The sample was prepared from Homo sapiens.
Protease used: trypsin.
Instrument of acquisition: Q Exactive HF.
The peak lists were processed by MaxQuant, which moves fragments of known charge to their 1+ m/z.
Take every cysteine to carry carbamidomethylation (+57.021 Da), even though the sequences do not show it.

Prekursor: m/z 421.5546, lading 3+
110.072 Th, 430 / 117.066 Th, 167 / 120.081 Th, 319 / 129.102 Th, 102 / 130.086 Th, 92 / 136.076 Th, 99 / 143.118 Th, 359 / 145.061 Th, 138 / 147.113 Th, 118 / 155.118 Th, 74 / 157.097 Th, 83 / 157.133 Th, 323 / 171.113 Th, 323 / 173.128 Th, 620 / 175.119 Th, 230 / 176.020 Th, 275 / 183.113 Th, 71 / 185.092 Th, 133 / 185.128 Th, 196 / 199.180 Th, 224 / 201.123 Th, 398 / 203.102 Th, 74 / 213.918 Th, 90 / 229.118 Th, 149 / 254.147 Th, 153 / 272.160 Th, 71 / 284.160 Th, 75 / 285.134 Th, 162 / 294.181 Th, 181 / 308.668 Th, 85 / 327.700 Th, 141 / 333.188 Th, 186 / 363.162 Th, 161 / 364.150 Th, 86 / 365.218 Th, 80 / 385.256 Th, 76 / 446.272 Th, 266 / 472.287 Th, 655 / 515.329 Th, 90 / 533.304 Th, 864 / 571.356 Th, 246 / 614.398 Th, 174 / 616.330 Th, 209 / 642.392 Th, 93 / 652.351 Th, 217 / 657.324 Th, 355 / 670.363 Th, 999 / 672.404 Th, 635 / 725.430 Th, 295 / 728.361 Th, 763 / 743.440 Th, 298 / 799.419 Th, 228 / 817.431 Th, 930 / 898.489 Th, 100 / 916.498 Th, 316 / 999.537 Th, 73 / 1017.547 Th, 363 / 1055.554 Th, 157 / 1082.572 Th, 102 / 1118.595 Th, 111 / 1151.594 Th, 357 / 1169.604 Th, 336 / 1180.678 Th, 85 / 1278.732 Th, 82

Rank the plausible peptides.
1. GSTTVFHSLASR | 0.99

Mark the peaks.
110.072 immonium H
117.066 a2
120.081 immonium F
145.061 b2
175.119 y1
272.160 int. SLA
333.188 y3
446.272 y4
533.304 y5
652.351 y6-H2O
670.363 y6
799.419 y7-H2O
817.431 y7
898.489 y8-H2O
916.498 y8
999.537 y9-H2O
1017.547 y9
1118.595 y10

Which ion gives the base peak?
That's y6 at m/z 670.363, in other words the last 6 residues (HSLASR), charge 1+.

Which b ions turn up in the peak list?
b2.